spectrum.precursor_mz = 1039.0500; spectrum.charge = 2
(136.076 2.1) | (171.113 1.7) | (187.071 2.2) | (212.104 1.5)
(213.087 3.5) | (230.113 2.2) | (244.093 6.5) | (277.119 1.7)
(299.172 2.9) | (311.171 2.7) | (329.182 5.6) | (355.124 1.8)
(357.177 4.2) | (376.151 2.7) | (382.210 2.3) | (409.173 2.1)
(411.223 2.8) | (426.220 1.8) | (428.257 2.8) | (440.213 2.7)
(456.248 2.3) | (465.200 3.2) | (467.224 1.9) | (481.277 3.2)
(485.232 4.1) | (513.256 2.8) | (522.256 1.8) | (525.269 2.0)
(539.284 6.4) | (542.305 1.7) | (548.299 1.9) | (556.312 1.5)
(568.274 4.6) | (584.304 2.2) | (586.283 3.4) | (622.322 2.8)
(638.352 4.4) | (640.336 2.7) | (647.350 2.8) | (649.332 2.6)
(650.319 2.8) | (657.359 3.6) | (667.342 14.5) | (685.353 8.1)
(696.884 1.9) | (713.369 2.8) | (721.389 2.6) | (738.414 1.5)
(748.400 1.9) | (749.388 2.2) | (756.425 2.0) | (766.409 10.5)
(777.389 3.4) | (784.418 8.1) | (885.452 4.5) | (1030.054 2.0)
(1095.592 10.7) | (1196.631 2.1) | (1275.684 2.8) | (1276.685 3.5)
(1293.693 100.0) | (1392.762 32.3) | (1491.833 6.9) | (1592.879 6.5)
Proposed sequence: GEGLQTVVPTPITASLSHNR (fairly confident, 90%)
PTMs: none; Molecular formula: C89H149N27O30; Theoretical neutral mass: 2076.0964 Da; Organism: Homo sapiens; Observed mass: 2076.085 Da
Annotated peaks:
(136.076 2.1) [unknown] | (171.113 1.7) [internal-GL] | (187.071 2.2) [b2+] | (212.104 1.5) [internal-QT-H2O]
(213.087 3.5) [unknown] | (230.113 2.2) [internal-QT] | (244.093 6.5) [b3+] | (277.119 1.7) [unknown]
(299.172 2.9) [internal-GLQ] | (311.171 2.7) [unknown] | (329.182 5.6) [a4+] | (355.124 1.8) [unknown]
(357.177 4.2) [b4+] | (376.151 2.7) [unknown] | (382.210 2.3) [unknown] | (409.173 2.1) [unknown]
(411.223 2.8) [unknown] | (426.220 1.8) [y3+] | (428.257 2.8) [unknown] | (440.213 2.7) [unknown]
(456.248 2.3) [unknown] | (465.200 3.2) [unknown] | (467.224 1.9) [b5-H2O+] | (481.277 3.2) [unknown]
(485.232 4.1) [b5+] | (513.256 2.8) [y4+] | (522.256 1.8) [unknown] | (525.269 2.0) [unknown]
(539.284 6.4) [unknown] | (542.305 1.7) [unknown] | (548.299 1.9) [y10++] | (556.312 1.5) [unknown]
(568.274 4.6) [b6-H2O+] | (584.304 2.2) [unknown] | (586.283 3.4) [b6+] | (622.322 2.8) [unknown]
(638.352 4.4) [unknown] | (640.336 2.7) [unknown] | (647.350 2.8) [y12++] | (649.332 2.6) [unknown]
(650.319 2.8) [unknown] | (657.359 3.6) [a7+] | (667.342 14.5) [b7-H2O+] | (685.353 8.1) [b7+]
(696.884 1.9) [y13++] | (713.369 2.8) [y6+] | (721.389 2.6) [unknown] | (738.414 1.5) [unknown]
(748.400 1.9) [unknown] | (749.388 2.2) [unknown] | (756.425 2.0) [a8+] | (766.409 10.5) [b8-H2O+]
(777.389 3.4) [unknown] | (784.418 8.1) [b8+] | (885.452 4.5) [y8+] | (1030.054 2.0) [p-H2O++]
(1095.592 10.7) [y10+] | (1196.631 2.1) [y11+] | (1275.684 2.8) [b13-H2O+] | (1276.685 3.5) [b13-NH3+]
(1293.693 100.0) [b13+] | (1392.762 32.3) [y13+] | (1491.833 6.9) [y14+] | (1592.879 6.5) [y15+]

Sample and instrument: The specimen is from Homo sapiens. Fragmentation = HCD.